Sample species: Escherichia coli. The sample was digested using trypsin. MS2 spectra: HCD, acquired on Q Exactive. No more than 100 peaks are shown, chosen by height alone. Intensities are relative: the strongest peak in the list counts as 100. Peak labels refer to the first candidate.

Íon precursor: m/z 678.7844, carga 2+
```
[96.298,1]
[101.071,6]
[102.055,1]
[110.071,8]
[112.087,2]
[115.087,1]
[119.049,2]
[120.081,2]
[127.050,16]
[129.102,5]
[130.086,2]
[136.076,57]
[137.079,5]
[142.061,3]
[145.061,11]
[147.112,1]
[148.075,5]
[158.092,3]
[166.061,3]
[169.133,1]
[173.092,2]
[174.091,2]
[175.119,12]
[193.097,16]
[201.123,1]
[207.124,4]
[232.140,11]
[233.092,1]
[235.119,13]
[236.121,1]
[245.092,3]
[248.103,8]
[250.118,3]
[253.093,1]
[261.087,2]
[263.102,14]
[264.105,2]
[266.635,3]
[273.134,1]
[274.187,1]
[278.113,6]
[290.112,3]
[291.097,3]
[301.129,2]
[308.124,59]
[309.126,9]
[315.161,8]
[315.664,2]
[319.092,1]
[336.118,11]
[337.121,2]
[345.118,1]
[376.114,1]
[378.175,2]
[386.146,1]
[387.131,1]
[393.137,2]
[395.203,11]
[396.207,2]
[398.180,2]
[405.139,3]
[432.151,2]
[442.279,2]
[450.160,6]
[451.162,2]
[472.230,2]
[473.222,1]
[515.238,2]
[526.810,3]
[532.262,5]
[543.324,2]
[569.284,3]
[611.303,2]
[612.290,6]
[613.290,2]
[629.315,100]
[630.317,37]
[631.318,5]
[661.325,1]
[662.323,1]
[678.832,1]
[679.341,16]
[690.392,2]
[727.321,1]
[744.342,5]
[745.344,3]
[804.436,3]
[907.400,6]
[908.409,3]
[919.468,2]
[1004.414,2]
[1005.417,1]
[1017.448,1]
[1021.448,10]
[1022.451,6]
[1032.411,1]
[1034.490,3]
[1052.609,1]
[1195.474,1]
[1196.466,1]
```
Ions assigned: [(110.071, "immonium H"), (112.087, "immonium R-NH3"), (136.076, "immonium Y"), (137.079, "immonium Y isotope"), (145.061, "a1"), (158.092, "y1-NH3"), (175.119, "y1"), (207.124, "internal PH-CO"), (232.140, "y2"), (235.119, "internal PH"), (236.121, "internal PH isotope"), (250.118, "internal YN-CO"), (273.134, "internal HY-CO"), (278.113, "internal YN"), (301.129, "internal HY"), (308.124, "a2"), (309.126, "a2 isotope"), (315.161, "y5^2"), (315.664, "y5^2 isotope"), (336.118, "b2"), (337.121, "b2 isotope"), (378.175, "y3-NH3"), (393.137, "internal NYD"), (395.203, "y3"), (396.207, "y3 isotope"), (398.180, "internal PHY"), (432.151, "b3-H2O"), (450.160, "b3"), (451.162, "b3 isotope"), (515.238, "y4-NH3"), (532.262, "y4"), (612.290, "y5-NH3"), (613.290, "y5-NH3 isotope"), (629.315, "y5"), (630.317, "y5 isotope"), (631.318, "y5 2nd isotope"), (727.321, "y6-NH3"), (744.342, "y6"), (745.344, "y6 isotope"), (907.400, "y7"), (908.409, "y7 isotope"), (1004.414, "y8-NH3"), (1005.417, "y8-NH3 isotope"), (1021.448, "y8"), (1022.451, "y8 isotope")]
Likeliest peptide: (cam)-DYNYDPHYGR
Confidence: 0.70
Observed mass: 1355.554 Da